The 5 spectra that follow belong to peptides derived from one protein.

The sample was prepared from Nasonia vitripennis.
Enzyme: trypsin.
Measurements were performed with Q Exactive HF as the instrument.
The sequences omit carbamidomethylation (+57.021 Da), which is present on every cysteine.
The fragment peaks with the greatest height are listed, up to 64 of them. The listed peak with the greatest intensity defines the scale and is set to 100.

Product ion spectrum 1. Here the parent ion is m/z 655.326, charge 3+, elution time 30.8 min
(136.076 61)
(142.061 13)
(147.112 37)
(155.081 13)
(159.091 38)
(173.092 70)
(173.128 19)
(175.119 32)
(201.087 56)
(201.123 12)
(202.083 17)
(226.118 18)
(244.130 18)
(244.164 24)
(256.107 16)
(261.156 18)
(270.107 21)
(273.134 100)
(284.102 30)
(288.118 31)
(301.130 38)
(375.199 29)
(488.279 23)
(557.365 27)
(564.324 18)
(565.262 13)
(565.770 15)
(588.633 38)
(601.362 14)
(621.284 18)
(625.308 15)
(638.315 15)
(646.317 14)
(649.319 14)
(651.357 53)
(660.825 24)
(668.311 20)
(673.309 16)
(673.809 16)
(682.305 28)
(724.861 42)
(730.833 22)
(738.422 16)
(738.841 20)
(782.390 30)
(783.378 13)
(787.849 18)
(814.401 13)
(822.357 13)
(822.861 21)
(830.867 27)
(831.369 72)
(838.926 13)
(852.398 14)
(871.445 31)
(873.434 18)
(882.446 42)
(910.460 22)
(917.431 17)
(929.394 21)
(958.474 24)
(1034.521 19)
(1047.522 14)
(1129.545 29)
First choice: AESLDKAMAHGDHIINNK (confidence 99%)
Explained peaks: 147.112 = y1; 173.092 = a2; 201.087 = b2; 244.130 = y2-NH3; 261.156 = y2; 270.107 = b3-H2O; 288.118 = b3; 375.199 = y3; 488.279 = y4; 588.633 = y16³⁺; 601.362 = y5; 625.308 = y11²⁺; 649.319 = parent-H2O³⁺; 660.825 = y12²⁺; 673.309 = b13-H2O²⁺; 673.809 = b13-H2O²⁺+i; 682.305 = b13²⁺; 724.861 = y13²⁺; 738.422 = y6; 738.841 = b14²⁺; 782.390 = y14²⁺; 838.926 = y15²⁺; 852.398 = b16²⁺; 873.434 = y16-H2O²⁺; 882.446 = y16²⁺; 910.460 = y8; 917.431 = b9; 1047.522 = y9
Probably mixed in: NWSNNSEGNSGYSGGFKR/3 at m/z 654.29, with 175.119 = y1; 301.130 = b2; 564.324 = y5; 651.357 = y6; 871.445 = y8; 958.474 = y9

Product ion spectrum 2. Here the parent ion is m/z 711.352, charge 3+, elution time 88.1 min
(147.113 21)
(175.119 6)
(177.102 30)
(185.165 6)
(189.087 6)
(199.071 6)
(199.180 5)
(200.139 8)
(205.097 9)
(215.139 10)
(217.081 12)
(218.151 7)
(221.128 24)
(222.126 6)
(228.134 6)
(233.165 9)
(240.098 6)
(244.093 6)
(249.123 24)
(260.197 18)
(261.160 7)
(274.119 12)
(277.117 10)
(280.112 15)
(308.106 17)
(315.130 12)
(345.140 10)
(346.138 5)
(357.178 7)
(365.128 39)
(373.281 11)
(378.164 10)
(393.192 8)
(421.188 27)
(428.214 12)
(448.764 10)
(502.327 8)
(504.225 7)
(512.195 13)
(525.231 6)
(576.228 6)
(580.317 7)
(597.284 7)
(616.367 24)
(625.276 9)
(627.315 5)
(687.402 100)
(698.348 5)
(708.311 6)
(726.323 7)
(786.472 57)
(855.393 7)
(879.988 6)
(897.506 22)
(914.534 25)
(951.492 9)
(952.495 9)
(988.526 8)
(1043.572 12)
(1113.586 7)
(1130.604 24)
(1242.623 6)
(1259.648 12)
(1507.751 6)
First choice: GFCFITFESEQVANELLK (confidence 99%)
Explained peaks: 147.113 = y1; 177.102 = a2; 189.087 = internal ES-CO; 199.071 = internal ES-H2O; 200.139 = internal QV-CO; 205.097 = b2; 215.139 = internal IT; 217.081 = internal ES; 221.128 = internal TF-CO; 228.134 = internal QV; 233.165 = internal FI-CO; 244.093 = internal NE; 249.123 = internal TF; 260.197 = y2; 261.160 = internal FI; 277.117 = internal FE; 280.112 = internal FC-CO; 308.106 = internal FC; 315.130 = internal ANE; 345.140 = internal SEQ; 357.178 = internal EQV; 365.128 = b3; 373.281 = y3; 378.164 = internal TFE; 421.188 = internal CFI; 428.214 = internal EQVA; 448.764 = y8-H2O²⁺; 502.327 = y4; 512.195 = b4; 597.284 = a5; 616.367 = y5; 625.276 = b5; 687.402 = y6; 708.311 = b6-H2O; 726.323 = b6; 786.472 = y7; 855.393 = b7-H2O; 897.506 = y8-NH3; 914.534 = y8; 1043.572 = y9; 1113.586 = y10-NH3; 1130.604 = y10; 1242.623 = y11-NH3; 1259.648 = y11; 1507.751 = y13

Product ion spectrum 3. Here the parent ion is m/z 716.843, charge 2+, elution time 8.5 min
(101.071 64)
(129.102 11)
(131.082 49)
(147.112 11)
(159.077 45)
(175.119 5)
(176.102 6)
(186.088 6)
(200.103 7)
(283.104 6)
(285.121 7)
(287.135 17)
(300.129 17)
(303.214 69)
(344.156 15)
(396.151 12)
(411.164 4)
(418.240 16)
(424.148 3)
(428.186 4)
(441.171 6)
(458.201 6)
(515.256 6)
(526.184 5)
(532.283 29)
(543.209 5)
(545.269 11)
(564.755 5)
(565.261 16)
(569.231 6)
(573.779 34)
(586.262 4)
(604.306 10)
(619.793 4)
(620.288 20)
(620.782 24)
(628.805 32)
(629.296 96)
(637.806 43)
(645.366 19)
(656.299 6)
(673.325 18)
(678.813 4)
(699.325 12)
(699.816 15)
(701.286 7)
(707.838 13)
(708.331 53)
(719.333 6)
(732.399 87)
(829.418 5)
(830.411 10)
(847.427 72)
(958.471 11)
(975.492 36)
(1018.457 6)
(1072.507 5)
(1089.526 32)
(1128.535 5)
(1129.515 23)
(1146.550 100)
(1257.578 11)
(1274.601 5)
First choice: SAQGNQDSLNDRK (confidence 99%)
Explained peaks: 101.071 = immonium Q; 129.102 = y1-H2O; 131.082 = a2; 147.112 = y1; 159.077 = b2; 186.088 = internal QG; 200.103 = internal AQ; 287.135 = b3; 300.129 = internal QGN; 303.214 = y2; 344.156 = b4; 418.240 = y3; 428.186 = internal QGNQ; 441.171 = b5-NH3; 458.201 = b5; 515.256 = y4-NH3; 532.283 = y4; 545.269 = y9²⁺; 565.261 = y10-NH3²⁺; 569.231 = b6-NH3; 573.779 = y10²⁺; 586.262 = b6; 628.805 = y11-H2O²⁺; 629.296 = y11-NH3²⁺; 637.806 = y11²⁺; 645.366 = y5; 673.325 = y12²⁺; 701.286 = b7; 707.838 = parent-H2O²⁺; 708.331 = parent-NH3²⁺; 732.399 = y6; 829.418 = y7-H2O; 847.427 = y7; 975.492 = y8; 1072.507 = y9-NH3; 1089.526 = y9; 1128.535 = y10-H2O; 1129.515 = y10-NH3; 1146.550 = y10; 1257.578 = y11-NH3; 1274.601 = y11

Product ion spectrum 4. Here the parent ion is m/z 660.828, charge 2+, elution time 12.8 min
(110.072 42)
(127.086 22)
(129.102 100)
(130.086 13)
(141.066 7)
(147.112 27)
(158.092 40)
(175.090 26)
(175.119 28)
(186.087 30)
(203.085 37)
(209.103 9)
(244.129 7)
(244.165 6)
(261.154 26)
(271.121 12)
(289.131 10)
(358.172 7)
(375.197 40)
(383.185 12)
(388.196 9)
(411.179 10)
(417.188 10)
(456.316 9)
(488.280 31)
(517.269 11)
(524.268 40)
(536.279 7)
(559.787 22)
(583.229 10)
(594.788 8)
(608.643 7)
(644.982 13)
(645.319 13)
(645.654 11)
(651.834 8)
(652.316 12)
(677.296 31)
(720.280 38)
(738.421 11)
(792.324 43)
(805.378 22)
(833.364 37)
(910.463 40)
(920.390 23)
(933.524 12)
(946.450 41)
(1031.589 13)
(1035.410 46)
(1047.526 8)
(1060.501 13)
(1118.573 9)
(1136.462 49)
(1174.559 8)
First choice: AMAHGDHIINNK (confidence 99%)
Explained peaks: 110.072 = immonium H; 129.102 = y1-H2O; 130.086 = y1-NH3; 147.112 = y1; 175.090 = a2; 203.085 = b2; 209.103 = internal AH; 244.129 = y2-NH3; 261.154 = y2; 358.172 = y3-NH3; 375.197 = y3; 383.185 = a4; 411.179 = b4; 417.188 = b8²⁺; 488.280 = y4; 524.268 = y9²⁺; 559.787 = y10²⁺; 583.229 = b6; 652.316 = parent-NH3²⁺; 720.280 = b7; 738.421 = y6; 805.378 = a8; 833.364 = b8; 910.463 = y8; 946.450 = b9; 1047.526 = y9; 1060.501 = b10; 1118.573 = y10

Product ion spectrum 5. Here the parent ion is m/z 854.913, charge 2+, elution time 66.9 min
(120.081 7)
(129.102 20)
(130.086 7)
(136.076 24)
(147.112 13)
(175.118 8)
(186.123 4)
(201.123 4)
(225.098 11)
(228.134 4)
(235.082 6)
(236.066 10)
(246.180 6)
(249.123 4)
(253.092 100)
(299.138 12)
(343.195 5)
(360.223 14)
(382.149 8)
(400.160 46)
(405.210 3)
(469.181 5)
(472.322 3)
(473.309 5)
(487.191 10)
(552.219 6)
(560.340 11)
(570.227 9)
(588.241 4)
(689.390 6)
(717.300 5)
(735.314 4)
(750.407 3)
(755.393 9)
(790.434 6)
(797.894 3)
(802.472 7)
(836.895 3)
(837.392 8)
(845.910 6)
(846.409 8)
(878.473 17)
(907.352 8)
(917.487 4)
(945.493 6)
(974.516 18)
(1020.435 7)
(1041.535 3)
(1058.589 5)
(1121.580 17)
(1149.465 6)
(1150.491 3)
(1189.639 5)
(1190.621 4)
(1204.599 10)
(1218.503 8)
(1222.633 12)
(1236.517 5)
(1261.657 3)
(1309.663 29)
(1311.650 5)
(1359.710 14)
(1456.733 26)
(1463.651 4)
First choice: DHFSTFGDIESINVK (confidence 99%)
Explained peaks: 120.081 = immonium F; 129.102 = y1-H2O; 130.086 = y1-NH3; 147.112 = y1; 201.123 = internal SI; 225.098 = a2; 228.134 = internal IN; 235.082 = b2-H2O; 246.180 = y2; 249.123 = internal TF; 253.092 = b2; 343.195 = y3-NH3; 360.223 = y3; 382.149 = b3-H2O; 400.160 = b3; 469.181 = b4-H2O; 473.309 = y4; 487.191 = b4; 560.340 = y5; 570.227 = b5-H2O; 588.241 = b5; 689.390 = y6; 717.300 = b6-H2O; 735.314 = b6; 802.472 = y7; 845.910 = parent-H2O²⁺; 846.409 = parent-NH3²⁺; 907.352 = b8; 917.487 = y8; 974.516 = y9; 1020.435 = b9; 1121.580 = y10; 1218.503 = b11-H2O; 1222.633 = y11; 1236.517 = b11; 1309.663 = y12; 1456.733 = y13; 1463.651 = b13

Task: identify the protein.
RRM domain-containing protein (100120768, A0A7M7LRB5).

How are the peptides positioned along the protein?
SAQGNQDSLNDRK (45-57), DHFSTFGDIESINVK (74-88), AESLDKAMAHGDHIINNK (107-124), AMAHGDHIINNK (113-124), GFCFITFESEQVANELLK (178-195).

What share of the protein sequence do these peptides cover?
64/358 residues (18%).